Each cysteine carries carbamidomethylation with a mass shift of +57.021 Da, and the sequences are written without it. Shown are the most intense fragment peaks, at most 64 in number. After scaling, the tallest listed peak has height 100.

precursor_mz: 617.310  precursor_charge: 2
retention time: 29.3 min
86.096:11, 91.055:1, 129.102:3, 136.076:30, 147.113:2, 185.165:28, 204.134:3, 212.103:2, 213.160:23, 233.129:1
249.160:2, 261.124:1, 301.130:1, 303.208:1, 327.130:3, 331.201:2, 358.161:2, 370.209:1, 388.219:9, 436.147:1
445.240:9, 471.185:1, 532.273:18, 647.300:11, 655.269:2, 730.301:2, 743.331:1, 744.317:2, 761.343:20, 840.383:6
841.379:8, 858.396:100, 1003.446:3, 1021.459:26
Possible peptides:
#1 VLYPNDSGPSGK	0.99
Modifications: none
Chemical formula: C54H84N14O19
Calculated monoisotopic mass: 1232.6037 Da
Explained intensity: 94%
Backbone bonds with an ion: 9 of 11
Protein match: Alpha-1,4 glucan phosphorylase (glgP, A0A0B7H314)
Location: 265-276
Residues the ladder does not order: V1-L2, P9-S10
Fragment ions: Imm-L/I = 86.096 | y1-H2O = 129.102 | Imm-Y = 136.076 | y1 = 147.113 | a2 = 185.165 | y2 = 204.134 | int. PN = 212.103 | b2 = 213.160 | int. YP-CO = 233.129 | int. YP = 261.124 | int. PND = 327.130 | y4-H2O = 370.209 | y4 = 388.219 | y5 = 445.240 | int. PNDSG = 471.185 | y6 = 532.273 | y7 = 647.300 | y8-H2O = 743.331 | y8-NH3 = 744.317 | y8 = 761.343 | y9-H2O = 840.383 | y9 = 858.396 | y10-H2O = 1003.446 | y10 = 1021.459

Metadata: Sample conditions: organism: Treponema phagedenis; material: cell pellet. The proteins had been digested by trypsin. Instrument used: Q Exactive.